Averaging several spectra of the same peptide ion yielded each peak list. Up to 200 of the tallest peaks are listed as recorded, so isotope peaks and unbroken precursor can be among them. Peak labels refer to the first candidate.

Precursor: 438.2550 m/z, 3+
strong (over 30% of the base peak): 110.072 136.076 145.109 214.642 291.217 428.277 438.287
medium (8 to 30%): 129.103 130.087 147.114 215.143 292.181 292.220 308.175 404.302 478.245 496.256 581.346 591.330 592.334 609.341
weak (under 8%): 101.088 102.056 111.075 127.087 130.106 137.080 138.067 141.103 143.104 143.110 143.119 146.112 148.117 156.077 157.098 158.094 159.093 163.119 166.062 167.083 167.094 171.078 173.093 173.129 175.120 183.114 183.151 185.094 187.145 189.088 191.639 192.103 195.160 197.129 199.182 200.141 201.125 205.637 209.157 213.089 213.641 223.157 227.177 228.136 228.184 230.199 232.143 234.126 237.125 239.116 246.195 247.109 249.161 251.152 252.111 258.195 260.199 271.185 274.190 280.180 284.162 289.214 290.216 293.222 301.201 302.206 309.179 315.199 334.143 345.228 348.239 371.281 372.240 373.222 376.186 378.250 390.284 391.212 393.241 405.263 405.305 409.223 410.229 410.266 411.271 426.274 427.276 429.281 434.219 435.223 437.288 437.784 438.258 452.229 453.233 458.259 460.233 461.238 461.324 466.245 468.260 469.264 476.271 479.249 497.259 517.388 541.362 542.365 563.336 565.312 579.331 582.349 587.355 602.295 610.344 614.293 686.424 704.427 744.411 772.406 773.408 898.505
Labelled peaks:
291.217 y1 +K(+144.10)
428.277 y2 +H
214.642 y2^2
541.362 y3 +I
271.185 y3^2
704.427 y4 +Y
308.175 b1 +(+144.10)-Y
409.223 b2 +T
496.256 b3 +S
609.341 b4 +L
772.406 b5 +Y
274.190 y1-17
410.266 y2-18
686.424 y4-18
391.212 b2-18
478.245 b3-18
591.330 b4-18
280.180 a1
468.260 a3
581.346 a4
744.411 a5
438.258 precursor^3
171.078 TS-18 internal
173.129 SL-28 internal
183.114 SL-18 internal
189.088 TS internal
201.125 SL internal
223.157 IH-28 internal
251.152 IH internal
110.072 imm(H)
136.076 imm(Y)
145.109 tag ion
111.075 imm(H)+i
137.080 imm(Y)+i
146.112 tag ion+i
215.143 y2^2+i
292.220 y1+i
293.222 y1+2i
309.179 b1+i
410.229 b2+i
411.271 y2-18+i
429.281 y2+i
469.264 a3+i
479.249 b3-18+i
497.259 b3+i
542.365 y3+i
582.349 a4+i
592.334 b4-18+i
610.344 b4+i
773.408 b5+i
Proposed sequence: (+144.10)-YTSLYIHK(+144.10) 99%
Chemical formula: C57[13C]6H97N13[15N]2O15; Calculated monoisotopic mass: 1311.7431 Da; Matched intensity: 65%; Organism: Plasmodium falciparum; Order not fixed by the main ion series: none

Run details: The sample was prepared from Plasmodium falciparum. Spectra were acquired by HCD fragmentation.